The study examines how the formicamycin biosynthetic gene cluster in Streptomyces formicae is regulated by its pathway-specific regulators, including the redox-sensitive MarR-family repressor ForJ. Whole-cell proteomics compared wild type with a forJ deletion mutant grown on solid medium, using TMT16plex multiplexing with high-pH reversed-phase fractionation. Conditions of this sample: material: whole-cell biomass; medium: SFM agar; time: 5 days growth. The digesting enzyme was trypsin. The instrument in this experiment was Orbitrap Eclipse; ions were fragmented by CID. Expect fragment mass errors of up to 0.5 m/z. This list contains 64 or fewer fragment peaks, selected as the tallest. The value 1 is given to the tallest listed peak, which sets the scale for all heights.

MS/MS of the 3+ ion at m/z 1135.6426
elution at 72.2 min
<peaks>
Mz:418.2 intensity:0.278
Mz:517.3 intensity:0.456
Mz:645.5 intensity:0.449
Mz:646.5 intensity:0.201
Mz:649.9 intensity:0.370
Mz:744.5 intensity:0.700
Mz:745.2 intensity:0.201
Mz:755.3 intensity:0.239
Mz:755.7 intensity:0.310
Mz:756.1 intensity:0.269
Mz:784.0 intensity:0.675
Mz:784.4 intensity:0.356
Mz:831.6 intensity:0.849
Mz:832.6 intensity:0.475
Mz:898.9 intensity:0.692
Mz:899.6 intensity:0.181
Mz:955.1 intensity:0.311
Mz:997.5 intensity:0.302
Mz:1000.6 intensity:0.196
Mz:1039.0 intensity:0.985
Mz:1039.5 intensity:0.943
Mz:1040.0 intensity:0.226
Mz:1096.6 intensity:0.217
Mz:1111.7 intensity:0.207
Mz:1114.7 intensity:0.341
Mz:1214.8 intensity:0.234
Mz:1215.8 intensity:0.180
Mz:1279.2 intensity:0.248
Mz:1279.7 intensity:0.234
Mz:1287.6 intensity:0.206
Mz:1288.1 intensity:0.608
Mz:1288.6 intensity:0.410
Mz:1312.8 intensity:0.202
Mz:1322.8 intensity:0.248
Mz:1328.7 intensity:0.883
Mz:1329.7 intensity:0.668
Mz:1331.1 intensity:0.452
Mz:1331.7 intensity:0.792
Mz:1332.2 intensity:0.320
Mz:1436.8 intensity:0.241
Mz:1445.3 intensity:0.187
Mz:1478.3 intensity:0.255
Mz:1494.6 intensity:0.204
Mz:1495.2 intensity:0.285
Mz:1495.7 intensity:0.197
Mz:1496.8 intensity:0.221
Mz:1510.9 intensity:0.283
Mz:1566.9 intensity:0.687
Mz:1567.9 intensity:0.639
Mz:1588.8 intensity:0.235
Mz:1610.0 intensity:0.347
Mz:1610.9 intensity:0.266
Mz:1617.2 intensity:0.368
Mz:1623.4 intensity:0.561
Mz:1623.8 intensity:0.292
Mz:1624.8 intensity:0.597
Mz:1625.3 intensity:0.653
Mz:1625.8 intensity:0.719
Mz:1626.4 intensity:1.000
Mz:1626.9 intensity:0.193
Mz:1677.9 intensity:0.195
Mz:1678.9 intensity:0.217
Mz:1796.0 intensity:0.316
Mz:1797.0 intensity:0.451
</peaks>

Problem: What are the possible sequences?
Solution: [TMTpro]-LVQVSPANTNPALTQGPDWNGGK[TMTpro]K[TMTpro] (almost certain, 99%)

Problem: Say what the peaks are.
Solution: 418.2 [b1] | 517.3 [b2] | 645.5 [b3] | 646.5 [b3 13C] | 744.5 [b4] | 755.7 [y8²⁺] | 784.0 [y9²⁺] | 831.6 [b5] | 832.6 [b5 13C] | 955.1 [y12²⁺] | 997.5 [y4 or b17²⁺] | 1039.0 [y14²⁺] | 1111.7 [y5] | 1214.8 [b9] | 1215.8 [b9 13C] | 1279.2 [y19-NH3²⁺ or y19-H2O²⁺] | 1288.1 [y19²⁺] | 1328.7 [b10] | 1329.7 [b10 13C] | 1331.7 [y20²⁺] | 1494.6 [y23²⁺] | 1496.8 [b12] | 1566.9 [y9] | 1567.9 [y9 13C] | 1610.0 [b13] | 1610.9 [b13 13C] | 1677.9 [y10-NH3] | 1678.9 [y10-NH3 13C] | 1796.0 [y11]

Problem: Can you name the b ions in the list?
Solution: b1, b2, b3, b4, b5, b9, b10, b12 and b13.